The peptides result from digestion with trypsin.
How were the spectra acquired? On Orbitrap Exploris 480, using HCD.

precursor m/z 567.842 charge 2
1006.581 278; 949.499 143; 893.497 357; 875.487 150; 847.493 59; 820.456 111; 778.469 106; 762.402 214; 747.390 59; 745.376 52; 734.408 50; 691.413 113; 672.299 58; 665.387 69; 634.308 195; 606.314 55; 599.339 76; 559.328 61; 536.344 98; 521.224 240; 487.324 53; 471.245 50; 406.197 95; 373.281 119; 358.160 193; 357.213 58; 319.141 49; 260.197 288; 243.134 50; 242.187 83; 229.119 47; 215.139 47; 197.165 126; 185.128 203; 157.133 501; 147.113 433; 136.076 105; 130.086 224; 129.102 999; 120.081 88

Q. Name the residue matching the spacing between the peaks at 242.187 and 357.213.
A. The gap is 115.026, which matches aspartate (D), residue mass 115.027.

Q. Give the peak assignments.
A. y1 (147.113); y2 (260.197); y3 (373.281); y4 (536.344); y5 (665.387); y6 (778.469); y7 (893.497); y8 (1006.581); b2 (242.187); b3 (357.213); b5 (599.339); b6 (762.402); b7 (875.487); y1-H2O (129.102); y1-NH3 (130.086); b6-NH3 (745.376); a6 (734.408); a7 (847.493); p-NH3++ (559.328); int(IE-CO) (215.139); int(LD) (229.119); int(IE) (243.134); int(DIE) (358.160); int(IEY) (406.197); int(LDIE) (471.245); int(DIEY) (521.224); immonium Y (136.076)

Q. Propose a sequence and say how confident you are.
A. KLDIEYILK, confident
Probable co-eluting peptide: ALEEGFNLIK/2 at m/z 567.31, with b2 (185.128); y4 (487.324); y6 (691.413); y7 (820.456); y8 (949.499)